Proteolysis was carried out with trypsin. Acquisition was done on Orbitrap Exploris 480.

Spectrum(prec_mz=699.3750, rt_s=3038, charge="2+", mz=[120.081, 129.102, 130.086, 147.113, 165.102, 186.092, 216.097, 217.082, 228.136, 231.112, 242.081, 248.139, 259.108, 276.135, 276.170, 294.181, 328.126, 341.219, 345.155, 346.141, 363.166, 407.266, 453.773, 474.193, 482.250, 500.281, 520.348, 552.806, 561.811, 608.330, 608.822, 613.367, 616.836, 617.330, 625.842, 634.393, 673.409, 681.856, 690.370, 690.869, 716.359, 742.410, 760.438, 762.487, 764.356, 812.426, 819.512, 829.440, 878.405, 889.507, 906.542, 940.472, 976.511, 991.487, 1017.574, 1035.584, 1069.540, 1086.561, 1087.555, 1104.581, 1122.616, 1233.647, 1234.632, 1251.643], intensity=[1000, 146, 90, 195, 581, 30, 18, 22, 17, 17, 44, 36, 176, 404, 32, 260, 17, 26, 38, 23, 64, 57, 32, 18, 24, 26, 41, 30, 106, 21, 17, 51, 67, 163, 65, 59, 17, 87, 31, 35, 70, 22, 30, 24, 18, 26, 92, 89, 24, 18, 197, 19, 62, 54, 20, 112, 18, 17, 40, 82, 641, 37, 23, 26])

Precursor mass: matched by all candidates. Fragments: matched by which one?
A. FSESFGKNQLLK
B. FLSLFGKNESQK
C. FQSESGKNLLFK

Option: C; peptide: FQSESGKNLLFK. b and y ion matches: 3 for A, 3 for B and 19 for C.

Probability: 0.99
Annotation:
* 120.081 = Imm-F
* 1122.616 = y10
* 276.135 = b2
* 294.181 = y2
* 906.542 = y8
* 147.113 = y1
* 259.108 = b2-NH3
* 617.330 = y11-NH3^2+
* 129.102 = y1-H2O
* 1035.584 = y9
* 561.811 = y10^2+
* 819.512 = y7
* 130.086 = y1-NH3
* 616.836 = y11-H2O^2+
* 625.842 = y11^2+
* 363.166 = b3
* 634.393 = y5
* 407.266 = y3
* 991.487 = b9
* 520.348 = y4
* 345.155 = b3-H2O
* 248.139 = a2
* 690.869 = parent-NH3^2+
* 453.773 = y8^2+
* 276.170 = y2-H2O
* 690.370 = parent-H2O^2+
* 552.806 = y10-H2O^2+
* 341.219 = int. NLL
* 1251.643 = b11
* 878.405 = b8
* 762.487 = y6
* 346.141 = b3-NH3
* 217.082 = int. SE
* 1017.574 = y9-H2O
* 764.356 = b7
* 889.507 = y8-NH3
* 216.097 = int. QS
* 228.136 = int. NL
* 1086.561 = b10-H2O